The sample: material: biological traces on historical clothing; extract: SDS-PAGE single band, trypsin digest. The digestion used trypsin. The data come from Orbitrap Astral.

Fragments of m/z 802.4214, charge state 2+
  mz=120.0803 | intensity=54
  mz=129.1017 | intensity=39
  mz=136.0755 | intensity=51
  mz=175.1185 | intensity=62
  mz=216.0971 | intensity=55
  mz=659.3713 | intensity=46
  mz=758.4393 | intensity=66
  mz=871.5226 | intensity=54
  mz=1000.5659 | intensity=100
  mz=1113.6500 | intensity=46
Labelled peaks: [(175.1185, "y1"), (659.3713, "y5"), (758.4393, "y6"), (871.5226, "y7"), (1000.5659, "y8"), (1113.6500, "y9"), (216.0971, "b2")]
ID: SQM(ox)QLELVEIIER
Confidence in the match: 0.99
Modifications: oxidation on M3
Molecular formula: C68H118N18O24S
Calculated mass: 1602.8287 Da
Precursor mass error: -0.3 ppm
Bond coverage: 7 of 12
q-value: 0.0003
Order not shown by the fragments: S1-Q2, M3-Q4, E9-E12